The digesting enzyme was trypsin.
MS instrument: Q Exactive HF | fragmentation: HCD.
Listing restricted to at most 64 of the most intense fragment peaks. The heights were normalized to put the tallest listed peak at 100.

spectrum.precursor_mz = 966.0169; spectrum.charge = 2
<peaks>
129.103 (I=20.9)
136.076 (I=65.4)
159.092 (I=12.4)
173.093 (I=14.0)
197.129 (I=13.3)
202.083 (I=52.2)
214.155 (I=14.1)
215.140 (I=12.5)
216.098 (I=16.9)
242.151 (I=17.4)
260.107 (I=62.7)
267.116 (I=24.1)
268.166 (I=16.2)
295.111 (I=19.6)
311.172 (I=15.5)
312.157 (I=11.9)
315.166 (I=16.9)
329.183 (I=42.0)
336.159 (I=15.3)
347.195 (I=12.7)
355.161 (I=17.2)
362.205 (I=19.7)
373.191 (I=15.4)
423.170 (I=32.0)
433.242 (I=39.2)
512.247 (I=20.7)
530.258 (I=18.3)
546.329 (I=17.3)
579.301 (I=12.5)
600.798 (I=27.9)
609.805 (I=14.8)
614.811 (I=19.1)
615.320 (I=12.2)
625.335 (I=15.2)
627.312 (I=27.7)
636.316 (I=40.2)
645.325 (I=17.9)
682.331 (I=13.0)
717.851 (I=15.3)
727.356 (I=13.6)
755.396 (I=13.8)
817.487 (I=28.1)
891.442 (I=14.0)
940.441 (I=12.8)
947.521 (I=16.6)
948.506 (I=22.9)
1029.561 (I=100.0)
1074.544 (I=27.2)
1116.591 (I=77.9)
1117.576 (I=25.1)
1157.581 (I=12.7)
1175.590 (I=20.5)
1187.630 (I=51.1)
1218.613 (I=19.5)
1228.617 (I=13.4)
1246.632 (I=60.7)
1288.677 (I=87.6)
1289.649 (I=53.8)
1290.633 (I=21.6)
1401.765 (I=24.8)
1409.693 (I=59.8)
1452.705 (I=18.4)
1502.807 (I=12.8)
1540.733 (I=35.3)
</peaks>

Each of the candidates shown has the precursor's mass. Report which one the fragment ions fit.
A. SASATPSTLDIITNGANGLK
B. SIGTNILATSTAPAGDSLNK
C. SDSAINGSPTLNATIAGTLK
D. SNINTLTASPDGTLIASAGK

Pick D, SNINTLTASPDGTLIASAGK.

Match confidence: 90%
Peak annotations: 129.103 (y1-H2O), 202.083 (b2), 216.098 (int SAG), 311.172 (int INT-H2O), 315.166 (b3), 329.183 (int INT), 362.205 (y4), 433.242 (y5), 512.247 (b5-H2O), 530.258 (b5), 546.329 (y6), 625.335 (b6-H2O), 727.356 (b7-NH3), 817.487 (y9), 1029.561 (y11), 1116.591 (y12), 1187.630 (y13), 1288.677 (y14), 1401.765 (y15), 1502.807 (y16)